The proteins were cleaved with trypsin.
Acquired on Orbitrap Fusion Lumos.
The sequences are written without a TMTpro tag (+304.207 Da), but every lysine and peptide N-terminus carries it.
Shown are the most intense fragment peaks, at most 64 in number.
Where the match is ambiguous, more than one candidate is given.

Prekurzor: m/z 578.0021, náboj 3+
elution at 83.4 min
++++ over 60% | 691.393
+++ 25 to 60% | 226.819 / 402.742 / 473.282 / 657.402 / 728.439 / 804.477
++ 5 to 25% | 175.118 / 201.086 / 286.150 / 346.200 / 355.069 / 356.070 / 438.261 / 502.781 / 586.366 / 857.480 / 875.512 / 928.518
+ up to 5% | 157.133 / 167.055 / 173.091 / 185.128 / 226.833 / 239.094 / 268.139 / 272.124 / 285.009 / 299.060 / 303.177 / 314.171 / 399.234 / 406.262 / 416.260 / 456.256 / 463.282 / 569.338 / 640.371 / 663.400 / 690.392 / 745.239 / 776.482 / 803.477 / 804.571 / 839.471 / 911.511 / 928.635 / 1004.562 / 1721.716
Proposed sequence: TGDILAEAALGLQR
Probability: 99%
Mods: only the fixed ones; Formula: C69[13C]7H131N19[15N]2O24; Theoretical neutral mass: 1730.9851 Da; Precursor mass error: -0.4 ppm; Backbone bonds with an ion: 12 of 13; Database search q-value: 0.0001; Observed mass: 1730.984 Da; Order taken from the database: D3-I4
Peak assignments:
ion	m/z
int(LA-CO)	157.133
int(AE-CO)	173.091
y1	175.118
int(LA)	185.128
int(AE)	201.086
int(AEA)	272.124
y2-NH3	286.150
y2	303.177
int(LAE)	314.171
y3-NH3	399.234
b1	406.262
y3	416.260
y4-NH3	456.256
b2	463.282
y4	473.282
y5-NH3	569.338
y5	586.366
y6-NH3	640.371
y6	657.402
a4	663.400
b4	691.393
y7	728.439
a5	776.482
b5	804.477
y8-H2O	839.471
y8	857.480
b6	875.512
y9	928.518
b7	1004.562